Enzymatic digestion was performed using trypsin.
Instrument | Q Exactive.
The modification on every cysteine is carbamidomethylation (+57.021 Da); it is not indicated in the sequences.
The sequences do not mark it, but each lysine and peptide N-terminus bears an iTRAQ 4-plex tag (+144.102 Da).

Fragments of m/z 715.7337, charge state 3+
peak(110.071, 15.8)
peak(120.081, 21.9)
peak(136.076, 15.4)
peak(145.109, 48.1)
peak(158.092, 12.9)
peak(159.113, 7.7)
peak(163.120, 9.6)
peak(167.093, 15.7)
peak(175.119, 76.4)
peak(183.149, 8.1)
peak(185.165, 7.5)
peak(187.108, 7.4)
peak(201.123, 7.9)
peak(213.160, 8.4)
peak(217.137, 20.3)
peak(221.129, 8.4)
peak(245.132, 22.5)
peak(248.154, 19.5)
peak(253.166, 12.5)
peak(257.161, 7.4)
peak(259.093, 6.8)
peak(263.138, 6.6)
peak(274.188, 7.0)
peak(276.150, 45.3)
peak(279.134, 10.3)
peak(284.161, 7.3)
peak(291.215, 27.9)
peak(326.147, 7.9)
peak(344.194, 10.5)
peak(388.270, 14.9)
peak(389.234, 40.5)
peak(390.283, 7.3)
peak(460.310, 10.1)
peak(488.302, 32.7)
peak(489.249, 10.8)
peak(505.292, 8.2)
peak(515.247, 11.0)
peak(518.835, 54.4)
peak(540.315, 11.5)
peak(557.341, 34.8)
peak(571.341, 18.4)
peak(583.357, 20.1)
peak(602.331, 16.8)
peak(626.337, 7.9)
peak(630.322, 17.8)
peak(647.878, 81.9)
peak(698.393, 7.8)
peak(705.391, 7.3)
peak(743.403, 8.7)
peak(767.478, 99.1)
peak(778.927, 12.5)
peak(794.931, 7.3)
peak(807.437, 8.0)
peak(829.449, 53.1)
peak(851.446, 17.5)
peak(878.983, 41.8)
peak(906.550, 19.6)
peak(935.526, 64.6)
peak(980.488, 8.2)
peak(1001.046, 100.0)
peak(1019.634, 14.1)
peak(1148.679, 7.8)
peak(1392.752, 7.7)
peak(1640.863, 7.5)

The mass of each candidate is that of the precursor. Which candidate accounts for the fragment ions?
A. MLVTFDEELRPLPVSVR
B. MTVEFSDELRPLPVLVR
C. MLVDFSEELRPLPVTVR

A.

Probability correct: 99%
Interpreted peaks: [(175.119, "y1"), (274.188, "y2"), (557.341, "y5"), (767.478, "y7"), (518.835, "y9++"), (583.357, "y10++"), (647.878, "y11++"), (705.391, "y12++"), (778.927, "y13++"), (829.449, "y14++"), (878.983, "y15++"), (935.526, "y16++"), (276.150, "b1"), (389.234, "b2"), (488.302, "b3"), (851.446, "b6"), (980.488, "b7"), (794.931, "b12++"), (158.092, "y1-NH3"), (257.161, "y2-NH3"), (344.194, "y3-NH3"), (540.315, "y5-NH3"), (906.550, "y8-NH3"), (1019.634, "y9-NH3"), (1148.679, "y10-NH3"), (1392.752, "y12-NH3"), (1640.863, "y14-NH3"), (571.341, "b4-H2O"), (248.154, "a1"), (460.310, "a3"), (159.113, "int VS-CO"), (185.165, "int LV-CO"), (187.108, "int VS"), (201.123, "int VT"), (213.160, "int LV"), (259.093, "int EE"), (284.161, "int PVS"), (120.081, "imm F"), (145.109, "tag ion")]